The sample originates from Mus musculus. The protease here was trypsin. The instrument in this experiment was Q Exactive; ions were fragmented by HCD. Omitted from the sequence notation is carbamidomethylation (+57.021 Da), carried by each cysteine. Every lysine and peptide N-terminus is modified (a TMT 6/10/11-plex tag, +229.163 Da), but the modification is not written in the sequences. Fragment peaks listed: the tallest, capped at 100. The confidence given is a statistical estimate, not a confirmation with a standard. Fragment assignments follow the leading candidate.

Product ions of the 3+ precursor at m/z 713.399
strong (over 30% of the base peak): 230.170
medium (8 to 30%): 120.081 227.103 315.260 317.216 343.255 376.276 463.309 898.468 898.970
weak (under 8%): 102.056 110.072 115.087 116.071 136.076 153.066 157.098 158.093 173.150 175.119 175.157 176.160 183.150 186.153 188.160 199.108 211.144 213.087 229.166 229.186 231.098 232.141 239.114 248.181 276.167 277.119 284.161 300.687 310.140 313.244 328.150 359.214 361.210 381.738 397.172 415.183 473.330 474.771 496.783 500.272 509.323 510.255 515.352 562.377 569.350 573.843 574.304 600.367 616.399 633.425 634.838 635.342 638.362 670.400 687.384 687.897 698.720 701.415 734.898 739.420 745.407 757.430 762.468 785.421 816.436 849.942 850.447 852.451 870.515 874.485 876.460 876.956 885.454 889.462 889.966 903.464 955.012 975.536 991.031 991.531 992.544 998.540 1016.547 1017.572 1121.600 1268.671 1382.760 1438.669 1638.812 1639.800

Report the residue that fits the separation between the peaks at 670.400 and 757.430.
A residue mass of 87.032, that of serine (S), matches the observed gap of 87.030.

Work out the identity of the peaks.
y1 +K	376.28
y3 +TR	633.43
y3²⁺	317.22
y4 +E	762.47
y4²⁺	381.74
y6²⁺ +TE	496.78
y7 +E	1121.60
y8 +F	1268.67
y8²⁺	634.84
y10²⁺ +SL	734.90
y11²⁺ +T	785.42
y12²⁺ +E	849.94
y13²⁺ +P	898.47
b1 +L	343.26
b3 +PE	569.35
b4 +T	670.40
b5 +S	757.43
b6 +L	870.52
y2-NH3	515.35
y3-NH3	616.40
y5-NH3	874.49
y6-NH3	975.54
y13-H2O²⁺	889.46
b5-H2O	739.42
a1	315.26
internal-PET-H2O	310.14
internal-PET	328.15
internal-PETS	415.18
immonium E	102.06
immonium F	120.08
cleaved tag	230.17
y8²⁺ M+1	635.34
y12²⁺ M+1	850.45
y13-H2O²⁺ M+1	889.97
y13²⁺ M+1	898.97

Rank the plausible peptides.
LPETSLFETEETRK
Confidence: 99%

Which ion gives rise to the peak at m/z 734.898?
The peak at m/z 734.898 belongs to y10²⁺, i.e. the last 10 residues (SLFETEETRK), charge 2+.

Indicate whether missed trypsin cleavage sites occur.
1, after R13.

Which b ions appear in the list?
b1, b3, b4, b5 and b6.

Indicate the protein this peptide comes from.
Lysine--tRNA ligase (Kars1, Q99MN1), residues 406 to 419.